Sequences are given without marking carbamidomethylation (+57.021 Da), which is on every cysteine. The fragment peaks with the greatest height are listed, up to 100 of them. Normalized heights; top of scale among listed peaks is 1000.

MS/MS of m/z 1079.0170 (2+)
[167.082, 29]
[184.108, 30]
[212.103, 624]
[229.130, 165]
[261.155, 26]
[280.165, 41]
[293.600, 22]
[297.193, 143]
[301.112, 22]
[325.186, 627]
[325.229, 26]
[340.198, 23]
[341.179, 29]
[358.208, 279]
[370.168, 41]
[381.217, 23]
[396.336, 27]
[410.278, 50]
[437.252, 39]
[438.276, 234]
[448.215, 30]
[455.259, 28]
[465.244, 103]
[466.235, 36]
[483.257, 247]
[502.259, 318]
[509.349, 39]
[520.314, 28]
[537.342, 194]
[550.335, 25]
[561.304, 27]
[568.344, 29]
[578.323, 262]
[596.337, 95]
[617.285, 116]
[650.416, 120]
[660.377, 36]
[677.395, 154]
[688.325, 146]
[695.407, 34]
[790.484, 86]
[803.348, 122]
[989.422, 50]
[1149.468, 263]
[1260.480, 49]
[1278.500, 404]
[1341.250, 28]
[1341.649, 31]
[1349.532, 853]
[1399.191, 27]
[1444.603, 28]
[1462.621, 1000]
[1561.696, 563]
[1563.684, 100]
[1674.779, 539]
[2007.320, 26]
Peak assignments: 261.155 y2 +NK, 358.208 y3 +P, 502.259 y5 +GS, 617.285 y6 +D, 688.325 y7 +A, 803.348 y8 +D, 989.422 y9 +W, 1149.468 y10 +C, 1278.500 y11 +E, 1349.532 y12 +A, 1462.621 y13 +L, 1561.696 y14 +V, 1674.779 y15 +L, 370.168 b4, 483.257 b5 +I, 596.337 b6 +L, 695.407 b7 +V, 340.198 y3-H2O, 341.179 y3-NH3, 1260.480 y11-H2O, 1444.603 y13-H2O, 465.244 b5-H2O, 466.235 b5-NH3, 578.323 b6-H2O, 677.395 b7-H2O, 790.484 b8-H2O, 455.259 a5, 568.344 a6, 184.108 internal PN-CO, 212.103 internal PN, 325.186 internal PNI, 650.416 internal PNILVL
Assignment: GTPNILVLAECWDADGSPNK (confidence 99%)
Error: -0.6 ppm
Protein: Glutamine synthetase (BJF96_g1685, A0A2J8CCT8)
Residues: 90-109
Organism: Verticillium dahliae
Residues whose order the peaks leave open: G1-N4, G16-S17, N19-K20

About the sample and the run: The sample analysed here came from Verticillium dahliae JR2. The sample: strain: JR2; material: mycelium; medium: potato dextrose medium; time: 72 h growth; extract: GFP-Trap affinity pull-down. The protease used was trypsin. Note that the instrument was Q Exactive HF. Peaks come from MaxQuant's processed lists, in which most multiply charged fragments are given as 1+.